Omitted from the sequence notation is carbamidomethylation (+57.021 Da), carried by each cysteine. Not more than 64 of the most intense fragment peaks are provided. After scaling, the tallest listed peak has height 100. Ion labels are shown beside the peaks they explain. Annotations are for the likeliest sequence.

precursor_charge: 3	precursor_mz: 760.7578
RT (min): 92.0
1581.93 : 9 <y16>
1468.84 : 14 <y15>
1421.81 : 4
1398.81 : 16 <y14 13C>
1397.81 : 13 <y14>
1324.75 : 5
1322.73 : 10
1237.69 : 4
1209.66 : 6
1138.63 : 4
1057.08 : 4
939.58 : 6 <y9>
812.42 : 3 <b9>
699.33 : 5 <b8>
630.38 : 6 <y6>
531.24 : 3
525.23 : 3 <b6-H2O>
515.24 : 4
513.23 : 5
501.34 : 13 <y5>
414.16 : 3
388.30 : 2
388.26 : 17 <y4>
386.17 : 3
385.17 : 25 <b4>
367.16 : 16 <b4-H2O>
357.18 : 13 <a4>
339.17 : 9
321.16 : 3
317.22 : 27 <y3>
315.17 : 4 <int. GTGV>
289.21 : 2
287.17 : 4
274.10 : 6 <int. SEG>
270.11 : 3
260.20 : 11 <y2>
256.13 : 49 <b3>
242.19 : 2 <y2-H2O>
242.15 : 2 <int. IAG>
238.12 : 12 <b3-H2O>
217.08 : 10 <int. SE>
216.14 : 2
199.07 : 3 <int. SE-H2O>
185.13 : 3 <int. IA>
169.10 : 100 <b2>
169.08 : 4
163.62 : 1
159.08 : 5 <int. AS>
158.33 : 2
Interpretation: PASEGTGVIAGGSTRPIVELAGIK
P(correct): 99%
PTMs: none
Precursor mass error: +1.3 ppm
Matched intensity: 82%
Cleavages seen: 12 of 23
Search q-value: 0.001
Protein's organism: Helicobacter pylori
Precursor neutral mass: 2279.252 Da
Order not shown by the fragments: P1-A2, G5-V8, G11-R15, P16-V18, I23-K24

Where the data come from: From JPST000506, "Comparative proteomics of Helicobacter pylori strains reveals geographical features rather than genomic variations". The sample: organism: Helicobacter pylori. Enzyme: trypsin.